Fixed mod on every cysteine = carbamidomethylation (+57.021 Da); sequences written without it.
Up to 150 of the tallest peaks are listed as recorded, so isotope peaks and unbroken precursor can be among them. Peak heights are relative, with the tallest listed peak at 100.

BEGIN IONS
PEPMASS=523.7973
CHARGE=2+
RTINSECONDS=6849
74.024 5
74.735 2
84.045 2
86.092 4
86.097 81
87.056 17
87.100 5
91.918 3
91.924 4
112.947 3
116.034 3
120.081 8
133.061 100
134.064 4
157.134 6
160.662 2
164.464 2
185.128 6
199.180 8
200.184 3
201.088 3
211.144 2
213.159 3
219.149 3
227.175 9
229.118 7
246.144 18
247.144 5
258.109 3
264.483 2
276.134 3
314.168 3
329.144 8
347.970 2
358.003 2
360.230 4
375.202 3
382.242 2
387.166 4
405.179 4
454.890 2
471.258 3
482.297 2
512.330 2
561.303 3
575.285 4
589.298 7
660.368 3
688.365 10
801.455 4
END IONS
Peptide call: LAEQFVLLN - firm, 99%
Formula: C49H79N11O14
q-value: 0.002
Protein's organism: Homo sapiens
Marked peaks: y(1) 133.06; imm. L/I 86.10; y(2) 246.14; imm. N 87.06; b(6) 688.37; int(LL) 227.18; int(LL-CO) 199.18; imm. F 120.08; int(AEQ) 329.14; b(5) 589.30; y(2)-NH3 229.12; b(2) 185.13; a(2) 157.13; int(FV) 247.14; imm. L/I M+1 87.10; int(EQF) 405.18; b(7) 801.46; int(EQF-H2O) 387.17; y(1) M+1 134.06; int(FVL) 360.23; b(3) 314.17; int(QF) 276.13; int(AE) 201.09; y(1)-NH3 116.03; a(6) 660.37; a(5) 561.30; int(VL) 213.16; int(EQ) 258.11; int(FV-CO) 219.15; int(LL-CO) M+1 200.18; int(QFV) 375.20; imm. E-H2O 84.05

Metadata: This sample is of Homo sapiens origin. The sample: material: cell line lysate, R-catcher-enriched proteins; treatment: R-catcher pull-down (N-terminal arginylation binder); extract: whole-protein tryptic digest, high-pH RPLC fractionated; fraction: high-pH fraction 12. Proteins were proteolysed with trypsin. How were the spectra acquired? On Q Exactive, using HCD.